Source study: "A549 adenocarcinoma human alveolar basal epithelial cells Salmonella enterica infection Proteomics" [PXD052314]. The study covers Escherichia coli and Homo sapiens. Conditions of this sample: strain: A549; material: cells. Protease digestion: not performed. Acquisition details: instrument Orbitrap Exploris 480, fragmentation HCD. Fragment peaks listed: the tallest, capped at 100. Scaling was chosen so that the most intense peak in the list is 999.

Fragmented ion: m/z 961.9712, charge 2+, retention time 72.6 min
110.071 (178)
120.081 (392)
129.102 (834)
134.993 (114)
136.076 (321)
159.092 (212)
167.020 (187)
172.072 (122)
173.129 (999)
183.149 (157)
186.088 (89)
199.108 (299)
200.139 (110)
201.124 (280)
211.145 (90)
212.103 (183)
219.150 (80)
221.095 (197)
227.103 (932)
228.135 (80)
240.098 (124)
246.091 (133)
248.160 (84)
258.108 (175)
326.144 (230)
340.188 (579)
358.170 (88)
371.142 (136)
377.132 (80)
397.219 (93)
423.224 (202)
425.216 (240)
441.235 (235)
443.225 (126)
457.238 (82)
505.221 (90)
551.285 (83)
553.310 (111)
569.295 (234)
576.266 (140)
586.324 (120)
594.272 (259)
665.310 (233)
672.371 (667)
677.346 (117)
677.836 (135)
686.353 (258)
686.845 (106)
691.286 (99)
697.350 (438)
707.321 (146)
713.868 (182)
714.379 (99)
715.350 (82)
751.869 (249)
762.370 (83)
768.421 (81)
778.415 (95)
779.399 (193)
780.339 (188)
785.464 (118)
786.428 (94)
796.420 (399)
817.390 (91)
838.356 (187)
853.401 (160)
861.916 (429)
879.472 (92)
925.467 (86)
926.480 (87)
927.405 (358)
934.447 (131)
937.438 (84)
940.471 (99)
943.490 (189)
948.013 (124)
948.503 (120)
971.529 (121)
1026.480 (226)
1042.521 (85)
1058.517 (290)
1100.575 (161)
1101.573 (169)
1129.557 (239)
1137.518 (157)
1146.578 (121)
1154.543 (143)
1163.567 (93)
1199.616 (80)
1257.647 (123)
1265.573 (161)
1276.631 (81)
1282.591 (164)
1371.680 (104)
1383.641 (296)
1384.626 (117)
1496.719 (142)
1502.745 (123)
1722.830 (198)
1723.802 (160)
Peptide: TVPELTQQVFDAKNMMA
How sure: 0.99
Elemental formula: C83H135N21O27S2 | Calculated mass: 1921.9278 Da | Mass error: +0.0 ppm | Explained intensity: 36% | Cleavages seen: 11 of 16 | Source protein: Tubulin beta chain (TUBB, P07437) | Residues: 285-301 | Neutral mass: 1921.928 Da
Fragment ions:
* 120.081 = imm F
* 173.129 = a2
* 201.124 = b2
* 221.095 = y2
* 340.188 = int PEL
* 358.170 = int TQQ
* 377.132 = int NMM
* 441.235 = int PELT
* 457.238 = int TQQV
* 505.221 = y9-NH3++
* 569.295 = int PELTQ
* 594.272 = y5
* 665.310 = y6
* 697.350 = int PELTQQ
* 780.339 = y7
* 853.401 = y15-NH3++
* 861.916 = y15++
* 879.472 = b8-H2O
* 927.405 = y8
* 1026.480 = y9
* 1137.518 = y10-NH3
* 1154.543 = y10
* 1265.573 = y11-NH3
* 1282.591 = y11
* 1383.641 = y12
* 1496.719 = y13
* 1722.830 = y15
Likely interfering peptide: EQMLNVQNKNSSYFVEWIPNNVKT (3+, m/z 961.48): y2 248.160, b2 258.108, y6 672.371, b6 715.350, y8 971.529, y9 1100.575